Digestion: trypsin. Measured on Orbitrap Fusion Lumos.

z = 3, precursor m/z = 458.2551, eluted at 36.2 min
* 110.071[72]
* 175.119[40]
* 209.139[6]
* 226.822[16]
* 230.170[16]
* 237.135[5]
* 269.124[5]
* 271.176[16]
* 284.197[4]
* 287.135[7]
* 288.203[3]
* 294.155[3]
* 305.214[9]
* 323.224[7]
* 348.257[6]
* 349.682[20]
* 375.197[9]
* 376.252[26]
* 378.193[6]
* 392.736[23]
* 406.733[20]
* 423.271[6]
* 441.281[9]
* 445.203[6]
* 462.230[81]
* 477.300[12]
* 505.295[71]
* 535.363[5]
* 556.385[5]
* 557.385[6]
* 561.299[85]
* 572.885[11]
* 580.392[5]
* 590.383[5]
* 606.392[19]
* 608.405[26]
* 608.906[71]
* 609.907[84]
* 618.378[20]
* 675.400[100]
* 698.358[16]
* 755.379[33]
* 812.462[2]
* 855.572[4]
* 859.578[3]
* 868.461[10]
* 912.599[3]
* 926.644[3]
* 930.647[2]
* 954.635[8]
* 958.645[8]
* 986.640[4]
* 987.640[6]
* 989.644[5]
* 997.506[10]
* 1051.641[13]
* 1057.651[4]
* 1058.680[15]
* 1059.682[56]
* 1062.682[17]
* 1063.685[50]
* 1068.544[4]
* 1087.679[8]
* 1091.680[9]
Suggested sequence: [TMTpro]-AEIGHVSAER
Confidence: 99%
Calculated mass: 1371.7431 Da; Error: +0.3 ppm; Bonds covered: 8 of 9; Stretches of unproven order: A8-E9
Peak identities: 175.119: y1, 375.197: y3, 462.230: y4, 561.299: y5, 698.358: y6, 349.682: y6^2+, 755.379: y7, 378.193: y7^2+, 868.461: y8, 997.506: y9, 376.252: b1, 505.295: b2, 618.378: b3, 675.400: b4, 812.462: b5, 406.733: b5^2+, 287.135: y2-17, 445.203: y4-17, 348.257: a1, 477.300: a2, 590.383: a3, 209.139: int. HV-28, 237.135: int. HV, 294.155: int. GHV, 110.071: Imm-H, 305.214: whole tag